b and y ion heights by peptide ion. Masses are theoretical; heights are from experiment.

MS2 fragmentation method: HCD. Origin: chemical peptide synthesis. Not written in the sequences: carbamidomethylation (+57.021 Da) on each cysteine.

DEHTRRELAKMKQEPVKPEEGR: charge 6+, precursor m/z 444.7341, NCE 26
175.119 (7)[y1] 232.140 (10)[y2] 245.077 (5)[b2] 294.143 (27)[y5 2+] 304.503 (21)[y8 3+]
358.190 (23)[y6 2+] 361.183 (11)[y3] 370.188 (3)[b9 3+] 407.725 (6)[y7 2+] 412.886 (3)[b10 3+]
432.902 (5)[y11 3+] 456.251 (100)[y8 2+] 462.718 (4)[b7 2+] 476.582 (8)[y12 3+] 490.226 (6)[y4]
499.265 (26)[b12 3+] 519.280 (6)[y13 3+] 520.772 (6)[y9 2+] 541.951 (14)[b13 3+] 542.959 (5)[y14 3+]
554.778 (6)[b9 2+] 584.801 (4)[y10 2+] 584.965 (17)[b14 3+] 587.278 (42)[y5] 617.316 (7)[b15 3+]
618.826 (7)[b10 2+] 650.339 (6)[b16 3+] 715.373 (8)[y6]

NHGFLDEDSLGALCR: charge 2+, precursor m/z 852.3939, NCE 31
175.119 (13)[y1] 252.109 (100)[b2] 309.131 (29)[b3] 335.150 (5)[y2] 448.234 (8)[y3]
456.199 (25)[b4] 519.271 (4)[y4] 569.283 (12)[b5] 576.292 (15)[y5] 684.310 (8)[b6]
685.323 (2)[b13 2+] 689.376 (4)[y6] 776.408 (35)[y7] 795.372 (53)[y14 2+] 813.353 (7)[b7]
891.435 (17)[y8] 928.380 (7)[b8] 1020.478 (30)[y9] 1135.505 (46)[y10] 1248.589 (43)[y11]
1369.638 (2)[b13] 1395.657 (26)[y12] 1452.679 (85)[y13]

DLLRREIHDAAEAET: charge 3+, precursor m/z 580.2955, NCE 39
120.066 (52)[y1] 229.118 (4)[b2] 249.108 (1)[y2] 327.706 (1)[b5 2+] 342.202 (1)[b3]
392.227 (5)[b6 2+] 448.769 (2)[b7 2+] 498.303 (2)[b4] 517.299 (29)[b8 2+] 574.812 (100)[b9 2+]
610.331 (25)[b10 2+] 645.849 (26)[b11 2+] 654.405 (3)[b5] 710.371 (54)[b12 2+] 745.889 (9)[b13 2+]
783.447 (1)[b6] 810.410 (4)[b14 2+] 896.531 (1)[b7] 1033.590 (1)[b8]

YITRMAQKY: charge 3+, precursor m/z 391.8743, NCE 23
182.081 (6)[y1] 267.655 (1)[b4 2+] 277.155 (6)[b2] 310.176 (3)[y2] 398.710 (1)[y6 2+]
449.234 (100)[y7 2+] 496.771 (2)[b8 2+] 505.776 (55)[y8 2+]

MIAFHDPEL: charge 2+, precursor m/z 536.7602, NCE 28
132.102 (22)[y1] 245.132 (42)[b2] 261.145 (1)[y2] 316.169 (7)[b3] 358.197 (13)[y3]
406.692 (1)[b7 2+] 414.698 (1)[y7 2+] 463.237 (1)[b4] 473.224 (8)[y4] 600.296 (4)[b5]
610.283 (17)[y5] 715.323 (18)[b6] 757.352 (12)[y6] 828.389 (100)[y7] 941.419 (40)[b8]

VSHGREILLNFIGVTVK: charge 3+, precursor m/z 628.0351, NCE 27
147.113 (16)[y1] 187.108 (8)[b2] 246.181 (8)[y2] 308.705 (3)[y6 2+] 324.167 (8)[b3]
333.670 (9)[b6 2+] 347.229 (15)[y3] 382.239 (5)[y7 2+] 390.212 (42)[b7 2+] 439.261 (6)[y8 2+]
446.297 (4)[y4] 446.754 (99)[b8 2+] 495.803 (4)[y9 2+] 560.317 (100)[b10 2+] 616.403 (58)[y6]
633.851 (61)[b11 2+] 666.332 (5)[b6] 690.393 (11)[b12 2+] 718.904 (16)[b13 2+] 763.471 (43)[y7]
768.438 (4)[b14 2+] 779.416 (20)[b7] 779.969 (33)[y14 2+] 818.962 (5)[b15 2+] 848.499 (28)[y15 2+]
877.514 (79)[y8] 892.015 (12)[y16 2+] 892.500 (52)[b8] 990.598 (25)[y9] 1005.584 (18)[b9]
1103.682 (6)[y10] 1119.627 (10)[b10] 1266.695 (3)[b11]

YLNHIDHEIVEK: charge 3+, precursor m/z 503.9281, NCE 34
147.113 (56)[y1] 276.155 (55)[y2] 277.155 (29)[b2] 375.224 (39)[y3] 377.708 (20)[y6 2+]
378.687 (1)[b6 2+] 391.198 (5)[b3] 435.222 (6)[y7 2+] 447.217 (32)[b7 2+] 488.308 (29)[y4]
491.764 (10)[y8 2+] 511.738 (100)[b8 2+] 528.257 (10)[b4] 560.293 (59)[y9 2+] 568.280 (27)[b9 2+]
617.315 (79)[y10 2+] 617.814 (47)[b10 2+] 641.341 (6)[b5] 673.857 (44)[y11 2+] 682.336 (3)[b11 2+]
754.409 (21)[y6] 756.367 (17)[b6] 869.436 (34)[y7] 893.426 (8)[b7] 982.520 (29)[y8]
1022.469 (11)[b8] 1119.579 (4)[y9] 1135.553 (3)[b9]

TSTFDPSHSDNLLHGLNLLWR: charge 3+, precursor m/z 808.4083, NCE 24
175.119 (14)[y1] 189.087 (14)[b2] 290.135 (7)[b3] 361.198 (9)[y2] 504.791 (47)[y8 2+]
552.230 (29)[b5] 651.784 (9)[b12 2+] 674.896 (10)[y11 2+] 701.409 (9)[y5] 775.926 (9)[y13 2+]
776.855 (22)[b14 2+] 871.515 (32)[y7] 936.497 (100)[y16 2+] 994.011 (29)[y17 2+] 1008.574 (29)[y8]
1067.545 (15)[y18 2+] 1118.069 (11)[y19 2+]

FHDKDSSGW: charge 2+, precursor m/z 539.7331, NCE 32
205.097 (41)[y1] 262.119 (33)[y2] 285.135 (67)[b2] 349.151 (3)[y3] 365.661 (1)[b6 2+]
400.162 (15)[b3] 436.183 (2)[y4] 437.688 (2)[b8 2+] 466.199 (100)[y8 2+] 528.257 (3)[b4]
551.210 (2)[y5] 643.283 (8)[b5] 679.305 (11)[y6] 730.315 (5)[b6] 794.332 (57)[y7]
817.348 (8)[b7] 874.369 (18)[b8] 931.390 (10)[y8]

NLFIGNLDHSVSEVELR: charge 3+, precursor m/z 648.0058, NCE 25
175.119 (1)[y1] 228.134 (21)[b2] 288.203 (3)[y2] 366.698 (1)[y6 2+] 375.203 (20)[b3]
417.246 (1)[y3] 488.287 (2)[b4] 516.314 (2)[y4] 528.278 (2)[y9 2+] 545.308 (1)[b5]
556.280 (1)[b10 2+] 585.791 (1)[y10 2+] 642.333 (7)[y11 2+] 645.357 (1)[y5] 699.355 (3)[y12 2+]
727.865 (44)[y13 2+] 732.389 (5)[y6] 784.407 (54)[y14 2+] 831.457 (1)[y7] 857.942 (100)[y15 2+]
914.484 (1)[y16 2+] 918.489 (3)[y8] 1055.548 (2)[y9] 1170.575 (1)[y10] 1283.659 (1)[y11]
1454.723 (1)[y13]

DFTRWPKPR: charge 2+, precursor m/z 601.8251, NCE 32
175.119 (39)[y1] 263.103 (8)[b2] 272.172 (12)[y2] 364.150 (3)[b3] 420.254 (2)[y6 2+]
466.243 (3)[b7 2+] 470.777 (5)[y7 2+] 497.319 (24)[y4] 514.769 (2)[b8 2+] 520.251 (13)[b4]
544.312 (100)[y8 2+] 683.399 (20)[y5] 706.331 (6)[b5] 931.478 (14)[b7]